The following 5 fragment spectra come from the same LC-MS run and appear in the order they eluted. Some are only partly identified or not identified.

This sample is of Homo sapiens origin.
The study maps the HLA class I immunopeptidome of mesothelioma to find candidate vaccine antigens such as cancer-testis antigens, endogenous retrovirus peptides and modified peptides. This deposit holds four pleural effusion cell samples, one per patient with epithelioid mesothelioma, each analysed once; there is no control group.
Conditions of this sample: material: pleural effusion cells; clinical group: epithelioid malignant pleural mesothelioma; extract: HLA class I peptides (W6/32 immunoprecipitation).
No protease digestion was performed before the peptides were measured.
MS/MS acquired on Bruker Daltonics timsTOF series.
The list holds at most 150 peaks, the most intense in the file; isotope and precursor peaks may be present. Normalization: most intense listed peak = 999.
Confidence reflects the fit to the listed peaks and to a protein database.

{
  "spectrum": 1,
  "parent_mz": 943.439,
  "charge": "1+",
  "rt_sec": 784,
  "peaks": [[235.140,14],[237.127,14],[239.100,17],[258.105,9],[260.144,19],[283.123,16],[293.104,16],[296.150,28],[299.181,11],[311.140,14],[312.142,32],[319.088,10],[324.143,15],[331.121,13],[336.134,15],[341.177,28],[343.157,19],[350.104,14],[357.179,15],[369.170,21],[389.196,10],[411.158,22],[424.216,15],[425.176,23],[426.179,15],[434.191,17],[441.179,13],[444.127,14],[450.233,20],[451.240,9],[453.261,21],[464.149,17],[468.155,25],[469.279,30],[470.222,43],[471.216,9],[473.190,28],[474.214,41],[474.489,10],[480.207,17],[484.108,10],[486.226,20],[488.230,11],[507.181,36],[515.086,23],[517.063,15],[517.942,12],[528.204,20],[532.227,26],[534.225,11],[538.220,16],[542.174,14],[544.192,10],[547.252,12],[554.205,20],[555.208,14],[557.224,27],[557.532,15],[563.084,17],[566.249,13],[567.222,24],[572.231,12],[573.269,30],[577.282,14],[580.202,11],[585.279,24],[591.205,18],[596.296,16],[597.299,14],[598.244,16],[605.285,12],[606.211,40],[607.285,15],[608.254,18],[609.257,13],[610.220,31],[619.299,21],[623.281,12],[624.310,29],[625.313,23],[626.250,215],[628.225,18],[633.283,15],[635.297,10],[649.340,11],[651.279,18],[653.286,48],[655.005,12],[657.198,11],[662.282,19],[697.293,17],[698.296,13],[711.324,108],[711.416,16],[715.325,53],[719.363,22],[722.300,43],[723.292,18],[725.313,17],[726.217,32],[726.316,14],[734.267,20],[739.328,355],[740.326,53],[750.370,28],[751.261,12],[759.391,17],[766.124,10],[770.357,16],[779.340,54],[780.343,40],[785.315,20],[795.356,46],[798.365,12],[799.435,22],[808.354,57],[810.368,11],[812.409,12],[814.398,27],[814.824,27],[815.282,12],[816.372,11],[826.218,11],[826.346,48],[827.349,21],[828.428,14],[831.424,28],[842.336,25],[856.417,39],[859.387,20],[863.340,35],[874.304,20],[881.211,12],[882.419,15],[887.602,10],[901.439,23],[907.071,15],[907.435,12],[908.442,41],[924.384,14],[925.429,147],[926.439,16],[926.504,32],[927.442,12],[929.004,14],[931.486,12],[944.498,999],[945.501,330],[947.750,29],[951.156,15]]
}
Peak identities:
ion	m/z
y7	719.363
y8	856.417
b3	312.142
b4	441.179
b6	626.250
b7	739.328
b8	826.346
b6-H2O	608.254
b7-NH3	722.300
b8-H2O	808.354
a8	798.365
prec-H2O	925.429
internal SEN	331.121
b6-H2O iso1	609.257
b7-NH3 iso1	723.292
b7 iso1	740.326
b8 iso1	827.349
prec-H2O iso1	926.439
prec-H2O iso2	927.442
Possible peptides:
1. SHSENAISV: 95%

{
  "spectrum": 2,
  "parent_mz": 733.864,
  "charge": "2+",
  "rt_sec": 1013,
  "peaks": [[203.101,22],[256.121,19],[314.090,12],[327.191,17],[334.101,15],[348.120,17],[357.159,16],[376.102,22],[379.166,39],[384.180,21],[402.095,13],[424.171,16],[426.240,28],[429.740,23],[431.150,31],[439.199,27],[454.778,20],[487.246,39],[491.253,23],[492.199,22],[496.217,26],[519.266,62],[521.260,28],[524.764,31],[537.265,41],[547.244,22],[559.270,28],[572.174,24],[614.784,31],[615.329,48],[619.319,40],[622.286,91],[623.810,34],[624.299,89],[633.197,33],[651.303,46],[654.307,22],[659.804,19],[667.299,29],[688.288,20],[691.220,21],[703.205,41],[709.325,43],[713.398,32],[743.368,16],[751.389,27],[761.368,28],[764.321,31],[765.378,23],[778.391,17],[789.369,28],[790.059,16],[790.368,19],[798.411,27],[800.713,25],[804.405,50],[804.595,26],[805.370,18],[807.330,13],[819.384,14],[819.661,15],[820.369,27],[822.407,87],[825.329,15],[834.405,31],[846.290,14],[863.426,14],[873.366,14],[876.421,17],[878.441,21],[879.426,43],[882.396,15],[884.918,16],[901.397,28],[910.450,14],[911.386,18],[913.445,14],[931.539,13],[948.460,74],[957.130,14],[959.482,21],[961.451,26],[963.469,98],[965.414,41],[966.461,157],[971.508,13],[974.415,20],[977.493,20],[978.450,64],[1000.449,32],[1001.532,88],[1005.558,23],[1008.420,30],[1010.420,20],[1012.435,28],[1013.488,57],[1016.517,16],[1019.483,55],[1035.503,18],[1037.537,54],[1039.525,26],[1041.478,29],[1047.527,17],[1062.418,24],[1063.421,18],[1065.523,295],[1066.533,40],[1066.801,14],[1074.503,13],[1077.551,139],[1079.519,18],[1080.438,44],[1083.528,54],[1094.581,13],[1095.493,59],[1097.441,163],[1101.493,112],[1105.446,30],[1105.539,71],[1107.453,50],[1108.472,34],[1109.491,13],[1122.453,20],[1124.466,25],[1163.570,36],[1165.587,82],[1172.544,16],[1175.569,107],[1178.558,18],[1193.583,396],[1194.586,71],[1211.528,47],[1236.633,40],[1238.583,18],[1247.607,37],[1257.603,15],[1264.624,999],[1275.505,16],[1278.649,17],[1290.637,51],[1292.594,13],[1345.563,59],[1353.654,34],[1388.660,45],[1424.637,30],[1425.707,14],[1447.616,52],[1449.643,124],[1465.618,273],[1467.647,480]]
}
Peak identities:
ion	m/z
y2	203.101
y10	1001.532
y12	1278.649
b5	622.286
b6	709.325
b7	822.407
b8	879.426
b9	966.461
b10	1065.523
b11	1193.583
b12	1264.624
y4-H2O	384.180
b7-H2O	804.405
b7-NH3	805.370
b9-H2O	948.460
b10-H2O	1047.527
b11-H2O	1175.569
b12-NH3	1247.607
b12-H2O++	623.810
b12-NH3++	624.299
a10	1037.537
a11	1165.587
a12	1236.633
b10 iso1	1066.533
b11 iso1	1194.586
Possible peptides:
1. STNYRSLGSVQAPS: 99%

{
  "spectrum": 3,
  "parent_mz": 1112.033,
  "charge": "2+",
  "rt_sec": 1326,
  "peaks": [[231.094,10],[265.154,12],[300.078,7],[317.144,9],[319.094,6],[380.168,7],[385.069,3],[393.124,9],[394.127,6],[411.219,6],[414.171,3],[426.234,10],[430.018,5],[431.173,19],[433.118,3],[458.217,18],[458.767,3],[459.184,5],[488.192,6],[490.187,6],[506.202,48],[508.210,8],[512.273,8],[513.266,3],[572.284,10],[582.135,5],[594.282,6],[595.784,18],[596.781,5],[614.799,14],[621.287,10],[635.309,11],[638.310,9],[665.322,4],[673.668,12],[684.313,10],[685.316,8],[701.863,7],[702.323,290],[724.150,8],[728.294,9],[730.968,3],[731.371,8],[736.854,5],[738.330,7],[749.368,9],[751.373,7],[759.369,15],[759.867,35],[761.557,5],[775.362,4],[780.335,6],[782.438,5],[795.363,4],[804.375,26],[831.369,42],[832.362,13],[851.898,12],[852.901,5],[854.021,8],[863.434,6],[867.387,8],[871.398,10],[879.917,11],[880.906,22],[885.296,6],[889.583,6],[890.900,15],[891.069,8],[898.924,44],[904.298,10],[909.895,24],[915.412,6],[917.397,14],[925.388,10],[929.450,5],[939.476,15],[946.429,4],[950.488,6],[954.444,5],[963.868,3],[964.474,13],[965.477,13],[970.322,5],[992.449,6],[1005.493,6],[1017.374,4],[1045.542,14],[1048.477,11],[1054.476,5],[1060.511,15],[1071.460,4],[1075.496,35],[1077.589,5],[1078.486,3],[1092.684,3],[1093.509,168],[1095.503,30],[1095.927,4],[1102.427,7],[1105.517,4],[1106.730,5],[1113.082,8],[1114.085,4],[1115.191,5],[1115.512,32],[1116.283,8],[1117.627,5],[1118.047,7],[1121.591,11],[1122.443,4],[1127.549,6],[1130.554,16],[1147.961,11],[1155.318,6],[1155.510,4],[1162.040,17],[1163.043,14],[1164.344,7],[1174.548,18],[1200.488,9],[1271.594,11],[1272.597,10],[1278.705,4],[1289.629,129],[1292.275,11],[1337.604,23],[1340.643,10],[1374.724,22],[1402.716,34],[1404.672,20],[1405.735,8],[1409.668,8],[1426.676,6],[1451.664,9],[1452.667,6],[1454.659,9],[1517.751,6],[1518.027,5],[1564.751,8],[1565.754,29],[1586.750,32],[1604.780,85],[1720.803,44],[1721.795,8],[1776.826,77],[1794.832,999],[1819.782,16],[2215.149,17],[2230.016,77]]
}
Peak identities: nothing assigned
Possible peptides: no confident match

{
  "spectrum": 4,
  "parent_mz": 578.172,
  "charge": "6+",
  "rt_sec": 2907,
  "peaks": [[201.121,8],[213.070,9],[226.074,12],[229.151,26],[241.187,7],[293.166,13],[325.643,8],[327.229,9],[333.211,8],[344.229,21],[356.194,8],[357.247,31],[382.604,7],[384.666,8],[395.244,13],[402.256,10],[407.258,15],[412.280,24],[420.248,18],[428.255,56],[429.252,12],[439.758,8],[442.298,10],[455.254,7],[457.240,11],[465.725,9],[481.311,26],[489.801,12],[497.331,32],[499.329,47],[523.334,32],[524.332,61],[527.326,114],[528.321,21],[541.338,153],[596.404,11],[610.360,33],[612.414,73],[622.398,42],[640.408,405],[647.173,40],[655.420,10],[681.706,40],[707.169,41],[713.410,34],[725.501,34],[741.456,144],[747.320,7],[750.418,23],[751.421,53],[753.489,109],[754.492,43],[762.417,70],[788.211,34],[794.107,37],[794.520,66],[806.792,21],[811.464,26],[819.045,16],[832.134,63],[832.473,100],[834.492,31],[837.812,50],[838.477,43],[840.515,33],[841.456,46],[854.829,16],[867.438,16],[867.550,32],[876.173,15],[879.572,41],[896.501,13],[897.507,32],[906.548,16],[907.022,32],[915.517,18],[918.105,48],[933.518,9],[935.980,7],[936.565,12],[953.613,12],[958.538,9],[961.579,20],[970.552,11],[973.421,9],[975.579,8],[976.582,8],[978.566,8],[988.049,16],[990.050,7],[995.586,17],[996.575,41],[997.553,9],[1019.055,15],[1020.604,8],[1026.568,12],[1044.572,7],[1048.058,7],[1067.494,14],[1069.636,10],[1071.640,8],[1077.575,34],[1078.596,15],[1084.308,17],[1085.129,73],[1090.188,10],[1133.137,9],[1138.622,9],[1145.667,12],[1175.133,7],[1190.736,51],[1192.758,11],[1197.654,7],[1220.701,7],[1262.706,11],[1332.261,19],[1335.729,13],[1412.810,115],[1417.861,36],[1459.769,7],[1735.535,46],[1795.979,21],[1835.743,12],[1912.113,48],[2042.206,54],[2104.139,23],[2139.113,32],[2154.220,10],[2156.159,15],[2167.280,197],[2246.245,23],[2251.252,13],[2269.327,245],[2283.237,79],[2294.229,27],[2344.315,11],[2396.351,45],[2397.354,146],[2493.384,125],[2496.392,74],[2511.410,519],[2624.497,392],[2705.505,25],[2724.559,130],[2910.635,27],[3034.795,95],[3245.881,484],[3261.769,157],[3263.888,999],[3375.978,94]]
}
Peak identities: nothing assigned
Possible peptides: not identified

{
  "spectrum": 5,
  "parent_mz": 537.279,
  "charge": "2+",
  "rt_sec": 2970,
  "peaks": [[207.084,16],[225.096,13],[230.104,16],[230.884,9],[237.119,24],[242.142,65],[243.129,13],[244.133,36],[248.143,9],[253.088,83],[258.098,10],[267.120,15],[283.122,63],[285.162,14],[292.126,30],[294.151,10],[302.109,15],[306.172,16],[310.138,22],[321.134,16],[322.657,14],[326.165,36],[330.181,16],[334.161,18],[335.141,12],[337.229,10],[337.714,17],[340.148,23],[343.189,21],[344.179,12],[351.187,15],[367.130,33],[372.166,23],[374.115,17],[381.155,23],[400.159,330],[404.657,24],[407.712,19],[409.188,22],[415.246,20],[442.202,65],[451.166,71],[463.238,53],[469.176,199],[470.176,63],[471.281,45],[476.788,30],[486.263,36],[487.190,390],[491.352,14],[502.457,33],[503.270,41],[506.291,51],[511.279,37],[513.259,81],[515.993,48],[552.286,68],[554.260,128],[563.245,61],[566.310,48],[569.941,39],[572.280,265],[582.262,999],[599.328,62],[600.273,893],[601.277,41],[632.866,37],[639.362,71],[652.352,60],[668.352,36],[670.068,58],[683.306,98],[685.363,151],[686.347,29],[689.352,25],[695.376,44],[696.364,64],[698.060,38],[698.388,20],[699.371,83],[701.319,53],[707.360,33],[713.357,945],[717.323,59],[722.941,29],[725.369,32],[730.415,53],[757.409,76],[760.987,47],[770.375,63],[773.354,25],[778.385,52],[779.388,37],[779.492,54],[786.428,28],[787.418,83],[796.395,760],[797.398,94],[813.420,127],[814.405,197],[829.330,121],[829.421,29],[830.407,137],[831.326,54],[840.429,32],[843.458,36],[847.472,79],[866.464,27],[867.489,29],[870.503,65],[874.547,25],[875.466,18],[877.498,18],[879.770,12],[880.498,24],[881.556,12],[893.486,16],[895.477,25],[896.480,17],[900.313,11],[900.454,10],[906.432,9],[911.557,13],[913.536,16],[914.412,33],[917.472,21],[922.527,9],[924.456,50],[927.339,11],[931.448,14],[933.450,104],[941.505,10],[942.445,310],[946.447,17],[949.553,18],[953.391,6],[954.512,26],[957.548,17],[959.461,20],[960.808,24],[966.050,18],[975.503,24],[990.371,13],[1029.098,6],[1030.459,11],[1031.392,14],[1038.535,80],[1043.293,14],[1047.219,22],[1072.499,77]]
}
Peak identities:
ion	m/z
b2	253.088
b3	400.159
b4	487.190
b5	600.273
b6	713.357
b7	814.405
y2-NH3	243.129
y3-NH3	344.179
y8-NH3	941.505
b4-H2O	469.176
b5-H2O	582.262
b7-H2O	796.395
b8-H2O	924.456
a2	225.096
a3	372.166
a5	572.280
a6	685.363
internal SLLT	415.246
b4-H2O iso1	470.176
b5 iso1	601.277
b7-H2O iso1	797.398
Possible peptides:
1. DHFSLLTQL: 95%